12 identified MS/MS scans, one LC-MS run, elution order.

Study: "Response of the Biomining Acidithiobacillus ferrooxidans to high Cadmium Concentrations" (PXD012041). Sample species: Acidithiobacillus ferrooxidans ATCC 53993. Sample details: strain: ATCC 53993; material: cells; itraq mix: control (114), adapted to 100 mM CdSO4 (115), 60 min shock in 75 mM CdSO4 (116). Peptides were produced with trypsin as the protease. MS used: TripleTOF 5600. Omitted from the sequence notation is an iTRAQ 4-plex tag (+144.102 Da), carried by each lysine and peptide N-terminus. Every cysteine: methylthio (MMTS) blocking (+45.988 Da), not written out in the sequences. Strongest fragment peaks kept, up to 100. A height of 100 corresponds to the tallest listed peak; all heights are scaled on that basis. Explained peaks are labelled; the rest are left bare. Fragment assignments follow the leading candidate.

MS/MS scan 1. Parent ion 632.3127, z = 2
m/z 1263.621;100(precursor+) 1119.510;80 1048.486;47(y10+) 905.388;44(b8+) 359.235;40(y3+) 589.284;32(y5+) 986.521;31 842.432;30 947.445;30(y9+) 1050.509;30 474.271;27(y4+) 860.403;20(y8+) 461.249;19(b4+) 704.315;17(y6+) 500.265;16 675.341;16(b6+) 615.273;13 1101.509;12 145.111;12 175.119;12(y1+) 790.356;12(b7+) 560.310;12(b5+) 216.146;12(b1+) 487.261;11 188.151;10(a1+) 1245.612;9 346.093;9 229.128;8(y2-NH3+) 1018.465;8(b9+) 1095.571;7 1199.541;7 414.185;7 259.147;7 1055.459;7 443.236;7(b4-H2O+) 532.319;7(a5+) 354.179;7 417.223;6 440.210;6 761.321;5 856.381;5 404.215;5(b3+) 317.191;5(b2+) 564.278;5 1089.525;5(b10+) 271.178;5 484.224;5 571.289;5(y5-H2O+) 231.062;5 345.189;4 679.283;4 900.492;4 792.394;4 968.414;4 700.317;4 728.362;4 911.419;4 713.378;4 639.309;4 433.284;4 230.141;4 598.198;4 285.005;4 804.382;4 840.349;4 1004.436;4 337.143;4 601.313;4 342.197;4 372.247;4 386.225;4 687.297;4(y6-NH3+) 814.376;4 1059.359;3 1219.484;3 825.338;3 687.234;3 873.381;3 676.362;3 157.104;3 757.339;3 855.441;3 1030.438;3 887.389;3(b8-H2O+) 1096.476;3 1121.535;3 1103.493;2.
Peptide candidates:
#1 ATSGVDDDLAR, 99%
Calculated monoisotopic mass: 1262.6224 Da
Order not shown by the fragments: none

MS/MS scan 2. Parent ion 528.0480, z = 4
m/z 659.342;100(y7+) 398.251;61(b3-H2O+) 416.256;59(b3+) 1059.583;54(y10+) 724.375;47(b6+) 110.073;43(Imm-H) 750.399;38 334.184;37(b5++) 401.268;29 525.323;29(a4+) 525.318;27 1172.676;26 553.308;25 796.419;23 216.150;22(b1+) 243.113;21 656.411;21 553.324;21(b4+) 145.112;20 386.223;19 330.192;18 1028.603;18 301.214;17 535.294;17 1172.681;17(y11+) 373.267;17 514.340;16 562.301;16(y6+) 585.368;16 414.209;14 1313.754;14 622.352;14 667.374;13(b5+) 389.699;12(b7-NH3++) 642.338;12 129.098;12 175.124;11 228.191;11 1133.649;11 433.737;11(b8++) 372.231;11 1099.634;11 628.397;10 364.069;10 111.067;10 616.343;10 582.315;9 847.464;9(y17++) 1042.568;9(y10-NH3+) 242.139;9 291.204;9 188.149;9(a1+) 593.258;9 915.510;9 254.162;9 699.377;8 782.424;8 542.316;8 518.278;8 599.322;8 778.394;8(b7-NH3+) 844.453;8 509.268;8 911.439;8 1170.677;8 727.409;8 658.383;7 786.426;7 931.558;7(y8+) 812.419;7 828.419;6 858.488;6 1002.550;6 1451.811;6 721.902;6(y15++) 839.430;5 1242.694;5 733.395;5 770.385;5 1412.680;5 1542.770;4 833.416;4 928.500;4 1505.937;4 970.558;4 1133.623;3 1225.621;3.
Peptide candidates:
#1 ALSHNGAAALGAKPSASAAR, 99%
Calculated monoisotopic mass: 2108.1694 Da
Order not shown by the fragments: L2-S3, G11-A12, S15-R20

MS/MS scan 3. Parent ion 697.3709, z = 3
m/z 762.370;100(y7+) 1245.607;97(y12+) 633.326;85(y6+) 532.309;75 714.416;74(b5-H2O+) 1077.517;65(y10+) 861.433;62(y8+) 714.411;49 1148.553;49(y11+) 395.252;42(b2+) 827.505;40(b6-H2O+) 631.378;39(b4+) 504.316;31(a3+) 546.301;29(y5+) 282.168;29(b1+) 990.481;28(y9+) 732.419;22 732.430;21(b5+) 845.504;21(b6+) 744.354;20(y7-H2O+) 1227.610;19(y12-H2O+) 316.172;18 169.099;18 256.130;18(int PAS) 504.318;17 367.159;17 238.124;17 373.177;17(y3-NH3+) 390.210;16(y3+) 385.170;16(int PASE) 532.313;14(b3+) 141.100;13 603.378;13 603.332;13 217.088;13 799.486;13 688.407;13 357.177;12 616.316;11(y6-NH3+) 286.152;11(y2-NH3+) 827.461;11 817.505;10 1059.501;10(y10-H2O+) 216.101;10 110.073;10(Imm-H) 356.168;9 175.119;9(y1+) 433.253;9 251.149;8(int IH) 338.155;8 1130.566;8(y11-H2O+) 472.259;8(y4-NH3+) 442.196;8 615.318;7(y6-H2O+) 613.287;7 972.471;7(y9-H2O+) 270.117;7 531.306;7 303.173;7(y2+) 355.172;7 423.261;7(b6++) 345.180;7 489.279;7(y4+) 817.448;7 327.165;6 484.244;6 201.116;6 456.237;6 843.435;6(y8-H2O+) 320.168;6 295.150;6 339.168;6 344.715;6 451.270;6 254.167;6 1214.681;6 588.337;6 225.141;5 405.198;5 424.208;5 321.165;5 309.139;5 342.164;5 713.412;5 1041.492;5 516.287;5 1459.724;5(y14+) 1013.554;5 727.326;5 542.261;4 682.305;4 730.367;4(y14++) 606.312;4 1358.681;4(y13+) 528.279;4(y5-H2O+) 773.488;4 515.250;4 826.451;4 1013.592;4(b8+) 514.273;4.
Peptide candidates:
#1 HIHVTIPASEVESGVSQR, 99%
Calculated monoisotopic mass: 2089.1038 Da
Order not shown by the fragments: none

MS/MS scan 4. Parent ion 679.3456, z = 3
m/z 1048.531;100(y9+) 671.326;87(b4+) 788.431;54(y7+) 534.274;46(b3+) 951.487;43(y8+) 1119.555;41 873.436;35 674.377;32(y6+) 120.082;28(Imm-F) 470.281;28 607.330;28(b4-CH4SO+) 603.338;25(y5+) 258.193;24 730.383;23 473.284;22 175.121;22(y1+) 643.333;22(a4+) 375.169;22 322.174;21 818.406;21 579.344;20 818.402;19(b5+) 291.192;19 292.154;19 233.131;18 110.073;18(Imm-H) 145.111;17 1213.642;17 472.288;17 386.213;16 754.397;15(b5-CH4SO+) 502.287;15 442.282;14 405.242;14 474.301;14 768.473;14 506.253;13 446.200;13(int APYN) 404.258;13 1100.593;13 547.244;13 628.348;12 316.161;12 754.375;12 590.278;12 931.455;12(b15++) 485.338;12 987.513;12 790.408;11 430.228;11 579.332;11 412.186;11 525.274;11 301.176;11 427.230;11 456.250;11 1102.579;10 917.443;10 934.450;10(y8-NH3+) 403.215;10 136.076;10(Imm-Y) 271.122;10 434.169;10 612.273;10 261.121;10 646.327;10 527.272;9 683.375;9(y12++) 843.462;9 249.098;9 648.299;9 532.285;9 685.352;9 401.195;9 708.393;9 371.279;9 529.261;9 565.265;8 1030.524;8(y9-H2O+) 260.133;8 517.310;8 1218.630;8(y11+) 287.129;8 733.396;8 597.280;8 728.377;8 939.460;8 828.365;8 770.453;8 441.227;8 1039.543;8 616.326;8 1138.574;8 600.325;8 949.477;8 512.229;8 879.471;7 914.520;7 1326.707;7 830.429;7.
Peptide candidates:
#1 M(ox)LEHFVAPYNATVVER, 99%
Calculated monoisotopic mass: 2035.0319 Da
Order not shown by the fragments: M1-E3, V6-A7, T12-E15

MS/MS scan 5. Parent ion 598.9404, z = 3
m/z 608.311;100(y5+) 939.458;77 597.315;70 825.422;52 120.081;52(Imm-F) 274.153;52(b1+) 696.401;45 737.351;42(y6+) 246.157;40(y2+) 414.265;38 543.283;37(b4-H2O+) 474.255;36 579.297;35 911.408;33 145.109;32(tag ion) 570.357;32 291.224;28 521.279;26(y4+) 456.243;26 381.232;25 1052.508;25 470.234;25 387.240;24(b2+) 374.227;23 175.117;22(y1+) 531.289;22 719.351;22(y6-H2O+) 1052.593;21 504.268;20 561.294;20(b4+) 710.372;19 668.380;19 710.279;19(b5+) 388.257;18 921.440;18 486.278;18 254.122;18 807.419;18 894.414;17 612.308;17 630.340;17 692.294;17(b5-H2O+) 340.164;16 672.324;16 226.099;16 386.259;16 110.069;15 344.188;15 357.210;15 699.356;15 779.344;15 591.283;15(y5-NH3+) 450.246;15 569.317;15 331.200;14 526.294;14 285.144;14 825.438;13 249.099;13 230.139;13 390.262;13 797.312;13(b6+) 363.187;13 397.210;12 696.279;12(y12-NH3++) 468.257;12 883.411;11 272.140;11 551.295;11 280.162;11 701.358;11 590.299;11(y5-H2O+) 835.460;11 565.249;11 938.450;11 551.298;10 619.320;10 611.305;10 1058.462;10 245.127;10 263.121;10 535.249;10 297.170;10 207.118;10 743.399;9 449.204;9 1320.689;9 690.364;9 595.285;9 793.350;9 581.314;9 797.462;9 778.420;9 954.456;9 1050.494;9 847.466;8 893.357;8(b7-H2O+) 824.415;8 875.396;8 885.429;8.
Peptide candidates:
#1 EISSCSNFESFQAR, 90%
Calculated monoisotopic mass: 1793.7835 Da
Order not shown by the fragments: N7-F8, F11-Q12

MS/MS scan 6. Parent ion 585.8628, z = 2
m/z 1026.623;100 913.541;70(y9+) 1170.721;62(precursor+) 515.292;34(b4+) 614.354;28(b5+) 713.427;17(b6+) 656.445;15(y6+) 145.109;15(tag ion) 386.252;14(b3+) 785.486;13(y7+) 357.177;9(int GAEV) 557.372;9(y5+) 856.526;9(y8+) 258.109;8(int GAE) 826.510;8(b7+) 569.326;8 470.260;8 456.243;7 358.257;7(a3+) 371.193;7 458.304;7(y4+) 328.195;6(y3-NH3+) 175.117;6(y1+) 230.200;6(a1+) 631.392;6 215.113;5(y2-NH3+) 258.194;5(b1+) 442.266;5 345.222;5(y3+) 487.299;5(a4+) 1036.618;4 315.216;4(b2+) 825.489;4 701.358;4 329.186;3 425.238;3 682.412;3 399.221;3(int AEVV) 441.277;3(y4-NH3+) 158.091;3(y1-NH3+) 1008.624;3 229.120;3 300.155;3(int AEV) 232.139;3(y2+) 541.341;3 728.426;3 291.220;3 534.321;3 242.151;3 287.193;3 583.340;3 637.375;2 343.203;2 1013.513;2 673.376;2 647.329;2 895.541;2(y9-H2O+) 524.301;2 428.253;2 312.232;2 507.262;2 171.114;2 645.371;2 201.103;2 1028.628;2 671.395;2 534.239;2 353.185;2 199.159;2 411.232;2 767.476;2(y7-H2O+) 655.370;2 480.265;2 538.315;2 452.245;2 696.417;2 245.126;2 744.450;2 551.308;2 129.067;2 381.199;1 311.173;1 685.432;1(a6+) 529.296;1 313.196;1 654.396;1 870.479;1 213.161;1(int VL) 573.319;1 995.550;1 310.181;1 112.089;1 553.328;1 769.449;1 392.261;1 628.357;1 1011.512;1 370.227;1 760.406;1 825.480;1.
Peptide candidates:
#1 LGAEVVLLGR, 99%
Calculated monoisotopic mass: 1169.7254 Da
Order not shown by the fragments: none

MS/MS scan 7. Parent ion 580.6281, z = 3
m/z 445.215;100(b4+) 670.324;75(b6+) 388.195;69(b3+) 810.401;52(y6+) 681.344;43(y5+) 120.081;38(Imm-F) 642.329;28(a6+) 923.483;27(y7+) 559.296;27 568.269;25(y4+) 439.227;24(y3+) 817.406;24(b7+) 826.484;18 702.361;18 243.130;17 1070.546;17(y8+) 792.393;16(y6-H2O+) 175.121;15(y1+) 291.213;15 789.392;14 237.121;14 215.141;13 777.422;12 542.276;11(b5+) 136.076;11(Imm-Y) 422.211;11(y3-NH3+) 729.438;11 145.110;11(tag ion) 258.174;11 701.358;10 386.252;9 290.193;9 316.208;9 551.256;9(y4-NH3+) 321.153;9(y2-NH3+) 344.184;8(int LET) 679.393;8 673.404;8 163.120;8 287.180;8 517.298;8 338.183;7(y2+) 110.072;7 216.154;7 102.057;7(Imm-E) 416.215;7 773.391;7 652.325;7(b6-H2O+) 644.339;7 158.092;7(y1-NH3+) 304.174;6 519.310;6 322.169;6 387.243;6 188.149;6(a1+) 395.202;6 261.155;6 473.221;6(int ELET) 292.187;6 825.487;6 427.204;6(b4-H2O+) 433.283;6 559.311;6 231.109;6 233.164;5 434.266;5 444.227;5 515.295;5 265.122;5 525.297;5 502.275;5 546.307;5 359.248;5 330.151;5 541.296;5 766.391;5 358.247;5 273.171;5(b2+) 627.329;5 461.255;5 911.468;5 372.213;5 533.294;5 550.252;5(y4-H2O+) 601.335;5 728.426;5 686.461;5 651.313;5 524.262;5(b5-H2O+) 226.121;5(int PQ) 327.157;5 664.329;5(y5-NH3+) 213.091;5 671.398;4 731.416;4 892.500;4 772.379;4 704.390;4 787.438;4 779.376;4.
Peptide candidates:
#1 AGDGPQFLELETYR, 99%
Calculated monoisotopic mass: 1738.8648 Da
Order not shown by the fragments: A1-G2

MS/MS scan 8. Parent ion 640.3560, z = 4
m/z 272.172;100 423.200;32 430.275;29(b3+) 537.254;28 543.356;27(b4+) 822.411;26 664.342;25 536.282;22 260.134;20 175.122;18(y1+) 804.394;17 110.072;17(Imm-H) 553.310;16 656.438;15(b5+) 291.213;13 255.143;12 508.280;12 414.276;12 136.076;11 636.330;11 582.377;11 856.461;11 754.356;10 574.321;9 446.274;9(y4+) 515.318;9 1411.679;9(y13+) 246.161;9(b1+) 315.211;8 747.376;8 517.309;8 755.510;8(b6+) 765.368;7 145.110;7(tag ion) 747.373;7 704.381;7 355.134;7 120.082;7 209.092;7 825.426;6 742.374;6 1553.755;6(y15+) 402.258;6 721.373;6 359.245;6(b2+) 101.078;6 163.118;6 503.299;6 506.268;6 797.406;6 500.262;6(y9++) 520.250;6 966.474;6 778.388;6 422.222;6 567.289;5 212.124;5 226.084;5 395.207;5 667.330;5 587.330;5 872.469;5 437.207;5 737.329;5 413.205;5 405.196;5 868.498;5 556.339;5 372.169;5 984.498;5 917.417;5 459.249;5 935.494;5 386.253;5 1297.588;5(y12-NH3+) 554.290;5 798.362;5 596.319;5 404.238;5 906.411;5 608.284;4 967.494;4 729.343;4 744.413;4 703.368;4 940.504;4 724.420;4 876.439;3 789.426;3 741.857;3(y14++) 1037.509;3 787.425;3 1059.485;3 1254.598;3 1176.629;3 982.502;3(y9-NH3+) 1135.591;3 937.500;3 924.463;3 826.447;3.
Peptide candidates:
#1 TIALIVLHAAPEADNPRADTAVR, 99%
Calculated monoisotopic mass: 2557.4098 Da
Order not shown by the fragments: L7-H8, P11-D14, N15-D19, T20-V22

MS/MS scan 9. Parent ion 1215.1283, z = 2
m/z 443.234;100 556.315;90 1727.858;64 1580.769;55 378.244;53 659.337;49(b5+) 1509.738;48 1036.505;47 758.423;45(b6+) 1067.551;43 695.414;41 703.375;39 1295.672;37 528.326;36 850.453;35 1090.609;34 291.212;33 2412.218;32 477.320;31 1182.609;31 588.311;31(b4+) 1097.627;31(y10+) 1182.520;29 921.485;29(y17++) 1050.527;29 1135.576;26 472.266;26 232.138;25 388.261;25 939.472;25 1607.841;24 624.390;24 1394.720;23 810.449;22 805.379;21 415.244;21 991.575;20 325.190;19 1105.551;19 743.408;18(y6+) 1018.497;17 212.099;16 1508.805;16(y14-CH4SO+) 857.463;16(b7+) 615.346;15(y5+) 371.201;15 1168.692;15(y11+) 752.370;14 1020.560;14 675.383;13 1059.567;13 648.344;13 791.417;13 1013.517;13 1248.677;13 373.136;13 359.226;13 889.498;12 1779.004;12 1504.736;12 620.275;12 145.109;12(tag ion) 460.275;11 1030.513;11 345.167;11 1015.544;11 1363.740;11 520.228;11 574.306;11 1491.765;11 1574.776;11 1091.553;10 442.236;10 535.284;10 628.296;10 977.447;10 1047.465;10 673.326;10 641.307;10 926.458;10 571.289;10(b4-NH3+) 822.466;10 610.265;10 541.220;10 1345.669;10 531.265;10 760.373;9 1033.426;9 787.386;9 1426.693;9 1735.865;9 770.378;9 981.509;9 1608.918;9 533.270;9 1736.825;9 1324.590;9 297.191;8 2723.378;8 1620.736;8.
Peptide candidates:
#1 TLNDAVVM(ox)QEAGLAIQALQQR, 90%
Calculated monoisotopic mass: 2428.2866 Da
Order not shown by the fragments: T1-D4, M8-E10, G12-I15, A17-R21

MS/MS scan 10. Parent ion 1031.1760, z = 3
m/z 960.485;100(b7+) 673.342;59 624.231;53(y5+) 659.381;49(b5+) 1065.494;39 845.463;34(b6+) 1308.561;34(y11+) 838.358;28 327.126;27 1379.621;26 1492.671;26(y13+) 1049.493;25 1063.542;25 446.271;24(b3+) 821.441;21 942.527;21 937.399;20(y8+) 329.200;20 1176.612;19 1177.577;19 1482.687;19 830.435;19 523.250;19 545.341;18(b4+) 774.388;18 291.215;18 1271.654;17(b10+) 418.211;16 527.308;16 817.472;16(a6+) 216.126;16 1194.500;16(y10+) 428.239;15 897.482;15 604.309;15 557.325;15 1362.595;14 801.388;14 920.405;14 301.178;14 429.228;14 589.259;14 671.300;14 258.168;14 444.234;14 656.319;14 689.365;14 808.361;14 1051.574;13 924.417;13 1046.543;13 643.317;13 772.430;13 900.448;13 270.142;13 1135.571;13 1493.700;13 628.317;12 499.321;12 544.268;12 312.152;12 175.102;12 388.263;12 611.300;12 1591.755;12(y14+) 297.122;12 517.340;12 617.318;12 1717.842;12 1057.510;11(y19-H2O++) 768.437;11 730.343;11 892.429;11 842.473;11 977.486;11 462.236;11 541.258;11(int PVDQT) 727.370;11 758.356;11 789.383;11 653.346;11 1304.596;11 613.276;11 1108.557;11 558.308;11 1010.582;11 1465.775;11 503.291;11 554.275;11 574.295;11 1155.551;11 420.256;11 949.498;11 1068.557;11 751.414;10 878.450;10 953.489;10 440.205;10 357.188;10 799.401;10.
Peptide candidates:
#1 LSTVNWDPVDQTVLANEQVVDGCGWR, 90%
Calculated monoisotopic mass: 3090.4661 Da
Order not shown by the fragments: L1-T3, P8-D10, Q11-T12, L14-A15, E17-Q18, V19-D21, G22-R26

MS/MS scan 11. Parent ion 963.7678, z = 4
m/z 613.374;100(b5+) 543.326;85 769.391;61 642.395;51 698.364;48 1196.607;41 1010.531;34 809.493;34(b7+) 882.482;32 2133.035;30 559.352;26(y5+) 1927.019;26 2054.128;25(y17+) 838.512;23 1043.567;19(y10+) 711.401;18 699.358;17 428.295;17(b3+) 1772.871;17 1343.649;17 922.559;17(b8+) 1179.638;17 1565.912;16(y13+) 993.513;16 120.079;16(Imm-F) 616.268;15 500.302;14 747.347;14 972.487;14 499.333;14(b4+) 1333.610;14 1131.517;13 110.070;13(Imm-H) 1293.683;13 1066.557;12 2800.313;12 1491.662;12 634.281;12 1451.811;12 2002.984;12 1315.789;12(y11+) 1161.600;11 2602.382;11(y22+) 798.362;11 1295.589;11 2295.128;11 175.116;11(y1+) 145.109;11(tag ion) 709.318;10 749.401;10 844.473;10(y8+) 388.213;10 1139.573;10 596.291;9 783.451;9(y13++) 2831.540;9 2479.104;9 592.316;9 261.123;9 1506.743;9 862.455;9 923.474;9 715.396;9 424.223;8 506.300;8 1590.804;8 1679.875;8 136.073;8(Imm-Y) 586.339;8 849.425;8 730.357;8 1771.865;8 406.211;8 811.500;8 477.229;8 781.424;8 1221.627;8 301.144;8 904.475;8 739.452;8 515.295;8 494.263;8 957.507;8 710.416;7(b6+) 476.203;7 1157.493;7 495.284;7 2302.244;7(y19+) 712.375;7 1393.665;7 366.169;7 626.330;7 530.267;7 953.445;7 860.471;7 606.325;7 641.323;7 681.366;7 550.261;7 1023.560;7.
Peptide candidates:
#1 LLGANPVIVGTAGQDFTPYLDHLKAQGLDTGLLR, 90%
Calculated monoisotopic mass: 3851.1189 Da
Order not shown by the fragments: L1-G3, V9-A12, G13-D15, F16-T17, P18-D21, H22-L23, A25-Q26, G27-D29, T30-L33

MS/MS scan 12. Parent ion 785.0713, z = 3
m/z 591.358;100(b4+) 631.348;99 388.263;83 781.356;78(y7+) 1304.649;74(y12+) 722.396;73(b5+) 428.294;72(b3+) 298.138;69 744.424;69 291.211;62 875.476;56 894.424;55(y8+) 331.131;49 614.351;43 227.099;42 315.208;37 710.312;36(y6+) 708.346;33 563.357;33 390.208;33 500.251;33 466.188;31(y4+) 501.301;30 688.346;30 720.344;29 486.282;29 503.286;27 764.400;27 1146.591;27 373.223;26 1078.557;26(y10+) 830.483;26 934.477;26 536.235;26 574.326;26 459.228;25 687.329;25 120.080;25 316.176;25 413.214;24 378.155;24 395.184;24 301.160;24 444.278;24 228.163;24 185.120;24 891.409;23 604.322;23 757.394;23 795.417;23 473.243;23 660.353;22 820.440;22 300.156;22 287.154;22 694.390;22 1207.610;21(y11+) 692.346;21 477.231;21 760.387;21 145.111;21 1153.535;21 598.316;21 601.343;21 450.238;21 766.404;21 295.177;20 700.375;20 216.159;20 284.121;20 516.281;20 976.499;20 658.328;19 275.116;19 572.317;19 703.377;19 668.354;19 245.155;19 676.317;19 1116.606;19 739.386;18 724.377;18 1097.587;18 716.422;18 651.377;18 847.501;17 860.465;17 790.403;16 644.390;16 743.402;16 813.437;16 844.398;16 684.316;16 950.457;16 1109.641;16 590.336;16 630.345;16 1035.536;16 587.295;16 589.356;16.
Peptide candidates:
#1 VAIYMPMVPEAIIAMLACAR, 99%
Calculated monoisotopic mass: 2352.2022 Da
Order not shown by the fragments: V1-I3, P6-V8, A11-I12, M15-L16, A17-R20